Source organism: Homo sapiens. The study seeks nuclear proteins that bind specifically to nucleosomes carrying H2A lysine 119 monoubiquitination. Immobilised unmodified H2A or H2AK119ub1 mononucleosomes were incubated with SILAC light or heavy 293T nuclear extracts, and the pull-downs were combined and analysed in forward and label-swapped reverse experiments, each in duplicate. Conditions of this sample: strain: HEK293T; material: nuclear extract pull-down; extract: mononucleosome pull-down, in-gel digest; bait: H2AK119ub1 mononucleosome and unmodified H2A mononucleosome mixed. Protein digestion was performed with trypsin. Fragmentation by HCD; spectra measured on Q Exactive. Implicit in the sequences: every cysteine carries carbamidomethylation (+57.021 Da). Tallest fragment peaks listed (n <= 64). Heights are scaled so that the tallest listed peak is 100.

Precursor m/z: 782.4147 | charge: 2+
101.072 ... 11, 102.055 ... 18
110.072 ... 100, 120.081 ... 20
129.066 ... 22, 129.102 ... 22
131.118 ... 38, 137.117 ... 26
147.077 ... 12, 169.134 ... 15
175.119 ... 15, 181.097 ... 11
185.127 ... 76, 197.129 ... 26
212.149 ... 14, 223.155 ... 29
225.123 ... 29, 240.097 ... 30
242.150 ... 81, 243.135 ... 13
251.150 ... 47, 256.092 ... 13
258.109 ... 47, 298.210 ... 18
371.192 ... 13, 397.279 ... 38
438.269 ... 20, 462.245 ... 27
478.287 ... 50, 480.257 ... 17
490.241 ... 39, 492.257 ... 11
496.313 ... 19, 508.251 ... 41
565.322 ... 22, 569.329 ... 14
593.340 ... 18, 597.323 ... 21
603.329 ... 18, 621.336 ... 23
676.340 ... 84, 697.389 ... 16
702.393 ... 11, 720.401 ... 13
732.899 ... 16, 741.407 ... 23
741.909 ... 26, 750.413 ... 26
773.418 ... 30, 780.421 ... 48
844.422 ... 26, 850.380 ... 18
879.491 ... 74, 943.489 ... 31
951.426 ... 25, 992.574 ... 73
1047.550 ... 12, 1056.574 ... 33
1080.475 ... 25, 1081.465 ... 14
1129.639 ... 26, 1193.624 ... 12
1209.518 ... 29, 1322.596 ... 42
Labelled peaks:
| m/z | ion |
|---|---|
| 185.127 | y1 |
| 298.210 | y2 |
| 397.279 | y3 |
| 569.329 | y5 |
| 697.389 | y6 |
| 844.422 | y7 |
| 943.489 | y8 |
| 1056.574 | y9 |
| 1193.624 | y10 |
| 597.323 | y10 2+ |
| 258.109 | b2 |
| 371.192 | b3 |
| 508.251 | b4 |
| 621.336 | b5 |
| 720.401 | b6 |
| 780.421 | y7-CH4SO |
| 879.491 | y8-CH4SO |
| 992.574 | y9-CH4SO |
| 1129.639 | y10-CH4SO |
| 565.322 | y10-CH4SO 2+ |
| 240.097 | b2-H2O |
| 490.241 | b4-H2O |
| 603.329 | b5-H2O |
| 702.393 | b6-H2O |
| 102.055 | a1 |
| 480.257 | a4 |
| 593.340 | a5 |
| 750.413 | parent-CH4SO 2+ |
| 101.072 | Imm-Q |
| 110.072 | Imm-H |
Candidate: EQLHLVM[+15.9949]QGDVIR[+10.0083]
P(correct): 0.99
Molecular formula: C60[13C]6H112N16[15N]4O21S
Error: +2.2 ppm
Matched intensity: 51%
Bonds covered: 10 of 12
From protein: Myb-binding protein 1A (MYBBP1A, Q9BQG0)
Position in protein: 319-331
Organism: Homo sapiens